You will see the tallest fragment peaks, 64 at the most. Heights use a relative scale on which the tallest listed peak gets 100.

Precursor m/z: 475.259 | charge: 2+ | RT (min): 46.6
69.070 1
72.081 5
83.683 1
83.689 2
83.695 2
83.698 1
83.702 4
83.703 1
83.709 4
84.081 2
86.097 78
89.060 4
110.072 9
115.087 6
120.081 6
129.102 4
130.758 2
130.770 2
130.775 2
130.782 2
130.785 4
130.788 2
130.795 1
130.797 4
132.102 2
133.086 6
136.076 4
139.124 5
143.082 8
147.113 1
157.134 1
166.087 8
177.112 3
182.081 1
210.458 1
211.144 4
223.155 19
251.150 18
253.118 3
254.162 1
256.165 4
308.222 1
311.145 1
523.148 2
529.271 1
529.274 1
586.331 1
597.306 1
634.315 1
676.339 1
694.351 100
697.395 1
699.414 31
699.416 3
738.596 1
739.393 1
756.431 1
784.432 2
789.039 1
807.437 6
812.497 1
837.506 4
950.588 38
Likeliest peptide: AAIPRSTSF
Estimated probability: 99%
Other possibilities: none found
Chemical formula: C42H68N12O13; Calculated monoisotopic mass: 948.5029 Da; Backbone bonds with an ion: 4 of 8; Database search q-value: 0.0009; Precursor neutral mass: 948.503 Da; Residues the ladder does not order: P4-T7
Fragment ions:
* 86.10 = Imm-L/I
* 115.09 = a(2)
* 120.08 = Imm-F
* 143.08 = b(2)
* 166.09 = y(1)
* 211.14 = internal IP
* 253.12 = y(2)
* 254.16 = internal PR
* 256.17 = b(3)
* 529.27 = internal PRSTS
* 676.34 = y(6)-H2O
* 694.35 = y(6)
* 697.40 = b(7)
* 756.43 = a(8)
* 784.43 = b(8)
* 807.44 = y(7)

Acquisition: Material from Homo sapiens was analysed. Conditions of this sample: material: lung tumor tissue; clinical group: non-small cell lung carcinoma; extract: MHC class I immunoprecipitation (W6/32), eluted peptides. There was no protease digestion in this experiment. The instrument used was orbitrap.